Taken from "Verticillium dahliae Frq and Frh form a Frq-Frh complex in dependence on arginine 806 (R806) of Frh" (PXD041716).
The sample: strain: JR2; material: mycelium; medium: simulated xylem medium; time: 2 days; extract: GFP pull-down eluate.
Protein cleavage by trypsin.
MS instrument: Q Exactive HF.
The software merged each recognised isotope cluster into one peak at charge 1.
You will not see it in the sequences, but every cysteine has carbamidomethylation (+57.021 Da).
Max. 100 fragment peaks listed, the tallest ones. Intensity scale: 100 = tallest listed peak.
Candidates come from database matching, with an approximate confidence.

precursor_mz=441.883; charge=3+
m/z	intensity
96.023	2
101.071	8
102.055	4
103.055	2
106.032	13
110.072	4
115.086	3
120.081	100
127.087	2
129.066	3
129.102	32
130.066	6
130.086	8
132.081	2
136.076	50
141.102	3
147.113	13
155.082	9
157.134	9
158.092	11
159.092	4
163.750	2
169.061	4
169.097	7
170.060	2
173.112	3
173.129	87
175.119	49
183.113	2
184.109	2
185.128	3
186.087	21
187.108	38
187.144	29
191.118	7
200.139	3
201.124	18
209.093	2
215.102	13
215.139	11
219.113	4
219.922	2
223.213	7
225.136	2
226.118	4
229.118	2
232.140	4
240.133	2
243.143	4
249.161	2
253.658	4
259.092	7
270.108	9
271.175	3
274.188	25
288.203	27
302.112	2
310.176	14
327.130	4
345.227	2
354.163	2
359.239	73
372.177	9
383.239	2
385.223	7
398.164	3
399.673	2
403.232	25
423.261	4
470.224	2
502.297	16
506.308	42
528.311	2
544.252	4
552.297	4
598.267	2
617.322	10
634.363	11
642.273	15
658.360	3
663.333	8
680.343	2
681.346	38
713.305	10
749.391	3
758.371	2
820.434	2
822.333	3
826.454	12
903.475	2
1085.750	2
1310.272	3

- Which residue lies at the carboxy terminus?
  The residue is arginine (R).

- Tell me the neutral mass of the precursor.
  1322.627 Da, the result of (m/z minus 1.00728) times 3.

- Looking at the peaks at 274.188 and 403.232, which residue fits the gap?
  The two peaks differ by 129.044; this matches glutamate (E), residue mass 129.043.

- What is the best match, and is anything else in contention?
  1) NKWDYDVEVR | 98%

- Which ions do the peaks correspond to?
  imm. E = 102.055; imm. Y = 136.076; y1-NH3+ = 158.092; imm. W = 159.092; y1+ = 175.119; b2-H2O+ = 225.136; b2-NH3+ = 226.118; b2+ = 243.143; y2+ = 274.188; b5++ = 354.163; y3-H2O+ = 385.223; y3+ = 403.232; y4+ = 502.297; b4+ = 544.252; y5+ = 617.322; b6+ = 822.333

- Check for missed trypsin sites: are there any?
  After K2; 1 in total.